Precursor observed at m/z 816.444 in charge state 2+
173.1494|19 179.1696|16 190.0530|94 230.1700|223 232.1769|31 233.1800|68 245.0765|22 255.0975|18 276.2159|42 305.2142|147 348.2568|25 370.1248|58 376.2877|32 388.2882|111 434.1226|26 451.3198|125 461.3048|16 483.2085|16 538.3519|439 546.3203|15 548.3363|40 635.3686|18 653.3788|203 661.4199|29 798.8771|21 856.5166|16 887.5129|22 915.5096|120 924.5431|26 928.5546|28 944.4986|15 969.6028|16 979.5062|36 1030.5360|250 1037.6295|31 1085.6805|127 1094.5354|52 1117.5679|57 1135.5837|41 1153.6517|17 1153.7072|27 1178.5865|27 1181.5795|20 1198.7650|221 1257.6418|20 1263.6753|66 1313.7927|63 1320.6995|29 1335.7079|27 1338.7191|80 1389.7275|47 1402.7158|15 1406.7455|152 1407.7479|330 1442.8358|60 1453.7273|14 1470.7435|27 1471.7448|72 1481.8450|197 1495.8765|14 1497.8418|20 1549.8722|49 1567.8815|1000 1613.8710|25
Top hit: (ac)-M(ox)EDIK(tmtpro)DSK(tmtpro)
Match confidence: 99%
Lower-ranked matches: n/a
Modifications: acetylation on the N-terminus, oxidation on M1, a TMTpro tag on K5 and a TMTpro tag on K8 | Elemental formula: C57[13C]14H120N12[15N]4O24S | Bond coverage: 7 of 7 | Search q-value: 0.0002 | From protein: Ectonucleoside triphosphate diphosphohydrolase 1 (Entpd1, P55772) | Organism: Mus musculus | Order not fixed by the main ion series: none
Peak assignments:
451.3198,y1
538.3519,y2
653.3788,y3
1085.6805,y4
1198.7650,y5
1313.7927,y6
1442.8358,y7
190.0530,b1
434.1226,b3
979.5062,b5
1094.5354,b6
635.3686,y3-H2O
255.0975,b2-CH4SO
370.1248,b3-CH4SO
483.2085,b4-CH4SO
915.5096,b5-CH4SO
1030.5360,b6-CH4SO
1117.5679,b7-CH4SO
661.4199,int(DIK(tmtpro))
305.2142,cleaved tag

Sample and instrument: The sample was taken from Mus musculus. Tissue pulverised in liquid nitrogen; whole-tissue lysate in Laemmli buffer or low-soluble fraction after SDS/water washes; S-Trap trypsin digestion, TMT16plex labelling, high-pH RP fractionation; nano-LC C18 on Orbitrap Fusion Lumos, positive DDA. The sample: strain: C57BL/6J; genotype: wild type; mixed in run: ages 6, 15, 24 and 30 months. Protease: trypsin. Instrument of acquisition: Orbitrap Fusion Lumos.